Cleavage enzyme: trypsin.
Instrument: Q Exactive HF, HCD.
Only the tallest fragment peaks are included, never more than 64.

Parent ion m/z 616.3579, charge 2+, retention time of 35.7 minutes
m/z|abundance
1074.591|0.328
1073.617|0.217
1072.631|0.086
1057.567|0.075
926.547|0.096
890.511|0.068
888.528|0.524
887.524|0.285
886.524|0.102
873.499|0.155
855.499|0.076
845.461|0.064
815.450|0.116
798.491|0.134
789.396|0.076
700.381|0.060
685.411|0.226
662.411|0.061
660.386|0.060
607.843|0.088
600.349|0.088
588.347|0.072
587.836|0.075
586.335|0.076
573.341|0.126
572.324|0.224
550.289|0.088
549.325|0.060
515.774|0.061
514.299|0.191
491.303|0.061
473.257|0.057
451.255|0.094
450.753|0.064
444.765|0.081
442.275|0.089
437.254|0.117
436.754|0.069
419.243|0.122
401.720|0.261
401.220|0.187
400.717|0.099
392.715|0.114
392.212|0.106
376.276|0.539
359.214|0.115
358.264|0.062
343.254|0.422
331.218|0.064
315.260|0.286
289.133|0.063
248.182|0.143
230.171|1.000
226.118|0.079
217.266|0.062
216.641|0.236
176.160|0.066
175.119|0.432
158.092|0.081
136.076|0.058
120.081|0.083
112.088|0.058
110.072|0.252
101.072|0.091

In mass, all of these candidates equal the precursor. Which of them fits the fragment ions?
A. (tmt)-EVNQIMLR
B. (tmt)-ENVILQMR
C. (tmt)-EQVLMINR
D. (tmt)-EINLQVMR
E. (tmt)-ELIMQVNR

Answer: B

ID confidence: secure
Fragment matches: 101.07 (immonium Q); 112.09 (immonium R-NH3); 158.09 (y1-NH3+); 175.12 (y1+); 230.17 (cleaved tag); 289.13 (y2-NH3+); 331.22 (a1+); 359.21 (b1+); 437.25 (y7++); 473.26 (b2+); 572.32 (b3+); 607.84 (prec-NH3++); 660.39 (y5+); 685.41 (b4+); 798.49 (b5+); 873.50 (y7+); 926.55 (b6+)